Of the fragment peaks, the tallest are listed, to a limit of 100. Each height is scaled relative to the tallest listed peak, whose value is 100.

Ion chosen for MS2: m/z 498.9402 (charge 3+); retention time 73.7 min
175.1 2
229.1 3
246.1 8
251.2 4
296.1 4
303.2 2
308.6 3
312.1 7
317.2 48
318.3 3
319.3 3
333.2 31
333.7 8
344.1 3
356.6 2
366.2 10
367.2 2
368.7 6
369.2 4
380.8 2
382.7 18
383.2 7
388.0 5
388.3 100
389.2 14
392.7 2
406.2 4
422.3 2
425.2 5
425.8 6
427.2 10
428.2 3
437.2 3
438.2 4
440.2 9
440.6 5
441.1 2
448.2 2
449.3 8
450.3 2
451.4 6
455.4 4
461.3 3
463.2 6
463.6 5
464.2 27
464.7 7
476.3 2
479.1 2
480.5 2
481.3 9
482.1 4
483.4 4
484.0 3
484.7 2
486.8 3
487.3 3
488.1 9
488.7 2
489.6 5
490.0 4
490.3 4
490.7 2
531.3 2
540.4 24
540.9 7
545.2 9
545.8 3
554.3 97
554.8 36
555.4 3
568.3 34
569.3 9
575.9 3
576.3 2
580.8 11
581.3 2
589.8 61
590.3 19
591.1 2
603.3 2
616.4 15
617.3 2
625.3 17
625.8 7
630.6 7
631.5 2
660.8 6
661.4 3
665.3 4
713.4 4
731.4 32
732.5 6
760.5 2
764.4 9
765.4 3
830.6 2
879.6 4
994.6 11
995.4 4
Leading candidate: FHLAVPVDDLAAAR (0.99)
Modifications: none
Elemental formula: C68H107N19O19
Bonds covered: 9 of 13
Protein match: Putative dioxygenase (KY5_0686, A0A291Q2L2)
Protein positions: 11-24
Protein's organism: Streptomyces formicae
Residues whose order the peaks leave open: F1-V5
Interpreted peaks:
y1 175.1
y2-NH3 229.1
y2 246.1
y3 317.2
b6 2+ 333.2
y7 2+ 366.2
b7 2+ 382.7
y4 388.3
y4 isotope 389.2
b8 2+ 440.2
y9 2+ 464.2
a5 or y11-H2O 2+ 540.4
b10-H2O 2+ 545.2
b10 2+ 554.3
b5 568.3
b5 isotope 569.3
b11-H2O 2+ 580.8
b11 2+ 589.8
y6 616.4
y6 isotope 617.3
b12 2+ 625.3
b13 2+ 660.8
b6 665.3
y7 731.4
y7 isotope 732.5
b7 764.4
b7 isotope 765.4
b8 879.6
b9 994.6
b9 isotope 995.4

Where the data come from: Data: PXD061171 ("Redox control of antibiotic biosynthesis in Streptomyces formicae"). The sample was obtained from Streptomyces formicae. Experimental condition: material: whole-cell biomass; medium: SFM agar; time: 5 days growth. Digestion: trypsin. Fragmentation was carried out by CID, with Orbitrap Eclipse as the instrument. Fragment m/z values are accurate only to about 0.5.